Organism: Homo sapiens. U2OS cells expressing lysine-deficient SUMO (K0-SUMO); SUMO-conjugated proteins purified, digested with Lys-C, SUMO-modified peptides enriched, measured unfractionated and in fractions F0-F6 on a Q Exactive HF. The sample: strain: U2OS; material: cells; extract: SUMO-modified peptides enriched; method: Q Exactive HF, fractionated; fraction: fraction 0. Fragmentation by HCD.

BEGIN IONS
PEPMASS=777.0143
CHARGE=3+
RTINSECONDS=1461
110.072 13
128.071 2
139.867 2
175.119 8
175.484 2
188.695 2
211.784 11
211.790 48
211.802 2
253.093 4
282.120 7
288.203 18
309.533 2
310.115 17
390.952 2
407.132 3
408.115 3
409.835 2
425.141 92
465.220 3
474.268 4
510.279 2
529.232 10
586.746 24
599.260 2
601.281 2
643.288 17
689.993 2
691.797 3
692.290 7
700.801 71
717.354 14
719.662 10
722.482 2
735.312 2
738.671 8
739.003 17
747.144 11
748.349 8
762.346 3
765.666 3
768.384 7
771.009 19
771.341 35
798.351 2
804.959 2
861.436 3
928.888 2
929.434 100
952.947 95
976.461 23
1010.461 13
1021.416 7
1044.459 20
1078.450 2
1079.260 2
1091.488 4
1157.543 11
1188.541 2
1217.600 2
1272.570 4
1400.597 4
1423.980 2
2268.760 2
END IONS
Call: N[Deamidated]GHDPGRGHQDLDPDNEGELR
Estimated confidence: confident, 99%
Elemental formula: C93H141N33O38
Theoretical neutral mass: 2328.0115 Da
Explained intensity: 80%
Bond coverage: 13 of 20
Species: Homo sapiens
Order not shown by the fragments: P5-R7, G8-Q10, P14-D15, N16-E17, G18-E19
Labelled peaks: y8 at 929.434, y17 2+ at 952.947, b4 at 425.141, b13 2+ at 700.801, parent-NH3 3+ at 771.341, b11 2+ at 586.746, y9 at 1044.459, parent-H2O 3+ at 771.009, y2 at 288.203, y20 3+ isotope at 739.003, b12 2+ at 643.288, b3 at 310.115, y6 at 717.354, immonium H at 110.072, y18 2+ at 1010.461, y10 at 1157.543, y19 3+ at 719.662, b10 2+ at 529.232, y20 3+ at 738.671, y1 at 175.119, b13-NH3 2+ at 692.290, a3 at 282.120, b19 2+ at 1021.416, internal-HD at 253.093, y4 at 474.268, y11 at 1272.570, b13 at 1400.597, b4-H2O at 407.132, b13-H2O 2+ at 691.797, b4-NH3 at 408.115, y8 2+ at 465.220, b7 at 735.312